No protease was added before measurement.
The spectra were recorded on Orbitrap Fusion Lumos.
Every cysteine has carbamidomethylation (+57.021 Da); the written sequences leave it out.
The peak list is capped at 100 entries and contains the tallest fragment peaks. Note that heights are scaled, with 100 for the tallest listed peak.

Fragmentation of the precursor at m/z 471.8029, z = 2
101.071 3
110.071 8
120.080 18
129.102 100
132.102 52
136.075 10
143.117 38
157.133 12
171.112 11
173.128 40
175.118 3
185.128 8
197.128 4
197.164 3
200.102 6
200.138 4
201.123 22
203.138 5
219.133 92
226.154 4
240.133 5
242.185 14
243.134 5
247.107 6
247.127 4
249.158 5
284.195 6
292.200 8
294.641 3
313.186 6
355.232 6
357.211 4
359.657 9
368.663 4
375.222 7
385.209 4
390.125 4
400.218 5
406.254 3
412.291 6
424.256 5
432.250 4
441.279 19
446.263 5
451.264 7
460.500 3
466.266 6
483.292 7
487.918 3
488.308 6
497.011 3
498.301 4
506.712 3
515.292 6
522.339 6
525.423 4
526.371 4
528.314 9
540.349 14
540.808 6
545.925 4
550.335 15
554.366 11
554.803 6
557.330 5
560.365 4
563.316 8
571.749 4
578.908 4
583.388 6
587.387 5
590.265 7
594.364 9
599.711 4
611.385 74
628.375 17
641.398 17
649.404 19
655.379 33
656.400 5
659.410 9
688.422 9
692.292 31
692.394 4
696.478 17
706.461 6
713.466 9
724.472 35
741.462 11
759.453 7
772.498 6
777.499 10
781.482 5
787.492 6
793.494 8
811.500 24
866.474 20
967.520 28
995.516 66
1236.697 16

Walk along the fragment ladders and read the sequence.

The precursor at m/z 471.8029, charge 2+, has a neutral mass of 941.591 Da.

For the y series, read from the C-terminus and start from water plus a proton (19.018):
y1 132.102: +113.084 = L/I
y2 219.133: +87.031 = S
y? 659.410: +440.277 = a gap, left open
y? 772.498: +113.088 = L/I
End of the y ladder to MH+: 170.10 = tentatively A + V, or G + L/I, order unknown

Here is the b series, read from the N-terminus and starting from a proton (1.007):
b2 171.112: +170.105 = tentatively A + V, or G + L/I, order unknown
b3 284.195: +113.083 = L/I
b4 412.291: +128.096 = K
b5 540.349: +128.058 = Q
b6 611.385: +71.036 = A
b7 724.472: +113.087 = L/I
b8 811.500: +87.028 = S
Last b ion to whole peptide (MH+, less water): 113.09 = L/I

Sequence with mass gaps: <170.105>LKQALSL. L is written for L/I.

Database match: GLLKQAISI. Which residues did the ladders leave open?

170.105: GL, 170.106 by calculation
The peptide's calculated mass is 941.591 Da.

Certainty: almost certain, 99%
What each peak is:
132.102 y1
219.133 y2
659.410 y6
772.498 y7
171.112 b2
284.195 b3
412.291 b4
540.349 b5
611.385 b6
724.472 b7
811.500 b8
406.254 b8++
201.123 y2-H2O
641.398 y6-H2O
522.339 b5-H2O
594.364 b6-NH3
706.461 b7-H2O
793.494 b8-H2O
143.117 a2
583.388 a6
696.478 a7
313.186 internal QAI
400.218 internal QAIS
441.279 internal LKQA
101.071 imm(Q)